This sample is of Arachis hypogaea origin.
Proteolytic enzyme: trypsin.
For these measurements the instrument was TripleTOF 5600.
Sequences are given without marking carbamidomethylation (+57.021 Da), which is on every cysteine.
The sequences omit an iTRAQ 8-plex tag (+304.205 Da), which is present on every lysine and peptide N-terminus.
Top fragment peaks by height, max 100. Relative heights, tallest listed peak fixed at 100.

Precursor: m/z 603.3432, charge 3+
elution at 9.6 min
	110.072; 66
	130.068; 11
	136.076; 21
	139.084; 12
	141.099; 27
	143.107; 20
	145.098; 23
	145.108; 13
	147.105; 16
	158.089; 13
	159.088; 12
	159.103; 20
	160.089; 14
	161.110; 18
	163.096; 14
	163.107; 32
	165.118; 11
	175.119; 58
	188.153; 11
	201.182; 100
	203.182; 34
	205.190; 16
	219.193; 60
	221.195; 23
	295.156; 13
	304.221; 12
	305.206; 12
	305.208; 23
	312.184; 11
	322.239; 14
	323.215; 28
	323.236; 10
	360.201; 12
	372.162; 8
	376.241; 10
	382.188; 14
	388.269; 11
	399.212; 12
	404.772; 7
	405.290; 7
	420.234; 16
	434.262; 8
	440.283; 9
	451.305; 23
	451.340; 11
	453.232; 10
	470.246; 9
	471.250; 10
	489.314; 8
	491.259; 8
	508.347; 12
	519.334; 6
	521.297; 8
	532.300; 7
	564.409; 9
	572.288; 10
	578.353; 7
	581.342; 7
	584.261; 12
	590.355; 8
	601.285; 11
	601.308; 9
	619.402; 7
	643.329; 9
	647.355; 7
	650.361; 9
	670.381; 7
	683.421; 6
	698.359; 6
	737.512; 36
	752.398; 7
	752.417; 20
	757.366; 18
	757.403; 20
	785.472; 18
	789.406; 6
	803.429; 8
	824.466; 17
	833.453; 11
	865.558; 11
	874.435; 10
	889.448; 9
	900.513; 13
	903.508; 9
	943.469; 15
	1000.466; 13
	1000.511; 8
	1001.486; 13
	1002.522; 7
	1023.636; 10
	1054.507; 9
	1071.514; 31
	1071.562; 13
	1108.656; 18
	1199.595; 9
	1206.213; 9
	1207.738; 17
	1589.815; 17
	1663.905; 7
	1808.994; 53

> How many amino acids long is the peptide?
11 residues in total.

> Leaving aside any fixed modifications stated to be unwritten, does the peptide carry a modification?
No, there is none to report.

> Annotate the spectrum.
| m/z | ion |
|---|---|
| 175.119 | y(1) |
| 312.184 | y(2) |
| 399.212 | y(3) |
| 470.246 | y(4) |
| 601.285 | y(5) |
| 757.366 | y(7) |
| 943.469 | y(8) |
| 1000.466 | y(9) |
| 1071.514 | y(10) |
| 737.512 | b(1) |
| 404.772 | b(2)^2+ |
| 865.558 | b(3) |
| 1108.656 | b(5) |
| 1207.738 | b(6) |
| 295.156 | y(2)-17 |
| 382.188 | y(3)-17 |
| 584.261 | y(5)-17 |
| 1054.507 | y(10)-17 |
| 110.072 | imm H |

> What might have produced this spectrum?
{"KAGWGVMASHR": "99%"}

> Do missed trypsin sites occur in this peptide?
1, C-terminal to K1.

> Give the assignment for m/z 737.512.
m/z: 737.512 | Ion: b(1) | Description: the first residue (K), charge 1+

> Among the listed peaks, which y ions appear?
y1, y2, y3, y4, y5, y7, y8, y9 and y10.